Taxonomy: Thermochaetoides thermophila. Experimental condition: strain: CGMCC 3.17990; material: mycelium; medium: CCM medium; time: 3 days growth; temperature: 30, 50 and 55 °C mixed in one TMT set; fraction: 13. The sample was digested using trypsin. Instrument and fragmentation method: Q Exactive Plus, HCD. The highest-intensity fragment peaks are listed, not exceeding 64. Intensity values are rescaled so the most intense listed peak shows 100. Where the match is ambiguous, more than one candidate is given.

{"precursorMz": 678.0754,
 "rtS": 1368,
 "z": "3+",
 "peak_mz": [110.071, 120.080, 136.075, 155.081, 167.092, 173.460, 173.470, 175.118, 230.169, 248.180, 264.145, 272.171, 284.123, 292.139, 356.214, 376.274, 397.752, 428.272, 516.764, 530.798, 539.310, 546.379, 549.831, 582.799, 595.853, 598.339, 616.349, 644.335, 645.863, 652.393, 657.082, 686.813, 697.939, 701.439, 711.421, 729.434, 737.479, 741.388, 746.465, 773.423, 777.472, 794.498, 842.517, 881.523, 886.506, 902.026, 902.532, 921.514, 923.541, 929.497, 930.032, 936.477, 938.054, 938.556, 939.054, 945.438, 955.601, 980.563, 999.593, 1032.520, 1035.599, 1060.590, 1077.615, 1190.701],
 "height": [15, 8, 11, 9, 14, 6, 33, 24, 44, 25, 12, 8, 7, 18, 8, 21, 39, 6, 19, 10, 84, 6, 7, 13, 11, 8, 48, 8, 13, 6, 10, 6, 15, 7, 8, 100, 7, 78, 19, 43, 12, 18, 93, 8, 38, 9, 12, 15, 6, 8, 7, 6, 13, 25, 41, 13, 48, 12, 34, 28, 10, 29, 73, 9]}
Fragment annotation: 729.434 [b5] | 842.517 [b6] | 539.310 [y10(2+)] | 1077.615 [y10] | 955.601 [b7] | 616.349 [b4] | 230.169 [tag ion] | 397.752 [y7(2+)] | 1060.590 [y10-17] | 175.118 [y1] | 794.498 [y7] | 777.472 [y7-17] | 980.563 [y9] | 595.853 [y11(2+)] | 530.798 [y10-17(2+)] | 155.081 [int(PG)] | 1190.701 [y11] | 711.421 [b5-18] | 598.339 [b4-18] | 272.171 [y2] | 284.123 [int(PGE)] | 701.439 [a5] | 737.479 [y6] | 428.272 [b2] | 652.393 [y12(2+)] | 923.541 [y8]
Match: (tmt)-PTSTILLPGEGPVIRPR
P(correct): 99%
Runners-up: none
Modifications: a TMT 6/10/11-plex tag on the N-terminus | Calculated monoisotopic mass: 2031.2043 Da | Precursor error: +0.0 ppm | Intensity explained: 52% | Backbone bonds with an ion: 11 of 16 | Protein match: Fumarylacetoacetase-like C-terminal domain-containing protein (CTHT_0056680, G0SCC0) | Protein positions: 50-66 | Precursor neutral mass: 2031.204 Da